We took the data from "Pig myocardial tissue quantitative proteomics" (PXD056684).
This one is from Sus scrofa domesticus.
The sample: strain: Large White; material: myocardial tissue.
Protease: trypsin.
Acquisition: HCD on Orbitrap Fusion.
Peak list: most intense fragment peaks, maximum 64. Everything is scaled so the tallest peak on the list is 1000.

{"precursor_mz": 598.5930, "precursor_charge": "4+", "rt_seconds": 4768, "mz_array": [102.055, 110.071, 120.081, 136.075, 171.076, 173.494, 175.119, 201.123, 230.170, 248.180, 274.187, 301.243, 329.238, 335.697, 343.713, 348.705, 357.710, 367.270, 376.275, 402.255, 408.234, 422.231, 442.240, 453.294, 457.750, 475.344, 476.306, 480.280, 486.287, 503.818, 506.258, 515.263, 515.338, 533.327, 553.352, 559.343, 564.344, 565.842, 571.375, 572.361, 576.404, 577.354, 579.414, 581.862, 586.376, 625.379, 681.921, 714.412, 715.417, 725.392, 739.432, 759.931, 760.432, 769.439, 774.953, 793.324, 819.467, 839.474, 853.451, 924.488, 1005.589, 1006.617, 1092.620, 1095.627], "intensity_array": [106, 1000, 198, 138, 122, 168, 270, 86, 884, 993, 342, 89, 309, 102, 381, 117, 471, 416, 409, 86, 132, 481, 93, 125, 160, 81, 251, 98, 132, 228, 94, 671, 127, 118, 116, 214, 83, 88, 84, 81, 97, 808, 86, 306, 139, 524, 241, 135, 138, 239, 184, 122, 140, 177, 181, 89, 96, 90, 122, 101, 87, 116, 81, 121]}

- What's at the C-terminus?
  K, that is, lysine.

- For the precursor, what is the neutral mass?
  2390.343 Da [(m/z − 1.00728) × 4].

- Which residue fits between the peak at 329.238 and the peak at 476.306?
  The spacing of 147.068 matches phenylalanine (F), whose residue mass is 147.068.

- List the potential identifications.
  (+229.16)-VFTHEADLSGVTGDK(+229.16)K(+229.16)
Reliability: 99%
Competing matches: nothing close

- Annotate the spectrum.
  102.055 -> Imm-E | 110.071 -> Imm-H | 120.081 -> Imm-F | 201.123 -> internal-LS | 230.170 -> tag ion | 301.243 -> a1 | 329.238 -> b1 | 348.705 -> b4-H2O²⁺ | 357.710 -> b4²⁺ | 367.270 -> y2²⁺ | 376.275 -> y1 | 422.231 -> b5²⁺ | 453.294 -> y4²⁺ | 457.750 -> b6²⁺ | 476.306 -> b2 | 503.818 -> y5²⁺ | 506.258 -> b7-H2O²⁺ | 515.263 -> b7²⁺ | 553.352 -> y6²⁺ | 559.343 -> b3-H2O | 577.354 -> b3 | 581.862 -> y7²⁺ | 625.379 -> y8²⁺ | 681.921 -> y9²⁺ | 714.412 -> b4 | 739.432 -> y10²⁺ | 774.953 -> y11²⁺ | 839.474 -> y12²⁺

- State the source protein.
  Serpin domain-containing protein (LOC106504545, F1SCC9), residues 255 to 270.

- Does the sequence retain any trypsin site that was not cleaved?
  The enzyme failed to cut after K15, giving a count of 1.

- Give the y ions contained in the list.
  y1, y2, y4, y5, y6, y7, y8, y9, y10, y11 and y12.

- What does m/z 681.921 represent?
  mz=681.921; ion=y9²⁺; description=the last 9 residues (LSGVTGDKK), charge 2+